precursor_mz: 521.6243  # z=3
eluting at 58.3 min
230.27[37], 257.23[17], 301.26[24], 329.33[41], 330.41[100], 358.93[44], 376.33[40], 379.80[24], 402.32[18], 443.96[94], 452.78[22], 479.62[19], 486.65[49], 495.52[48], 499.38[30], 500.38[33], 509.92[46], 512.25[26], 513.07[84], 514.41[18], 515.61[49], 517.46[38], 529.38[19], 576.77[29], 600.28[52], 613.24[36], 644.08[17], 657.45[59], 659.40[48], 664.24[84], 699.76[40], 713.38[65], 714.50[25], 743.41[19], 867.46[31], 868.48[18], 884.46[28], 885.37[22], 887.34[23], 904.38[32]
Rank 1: [+229.1629]-SSPSATSGPWK[+229.1629]
Certainty: 0.99
Modified residues: a TMT 6/10/11-plex tag on the N-terminus and a TMT 6/10/11-plex tag on K11; Theoretical neutral mass: 1561.8506 Da; Matched intensity: 29%; From protein: Chromosome alignment-maintaining phosphoprotein 1 (Champ1, Q8K327); Residues: 315-325; Species: Mus musculus; Order not shown by the fragments: S1-A5, P9-W10
Fragment ions:
- 330.41: b5++
- 358.93: y4++
- 376.33: y1
- 402.32: y5++
- 443.96: b8-H2O++ or y6-H2O++
- 452.78: y6++ or b8++
- 515.61: precursor-H2O+++
- 659.40: y3
- 904.38: b8 or y6

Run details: Derived from Mus musculus. The peptides result from digestion with trypsin. Fragmentation was done with CID. Low-resolution MS/MS; allow 0.5 m/z on fragment masses.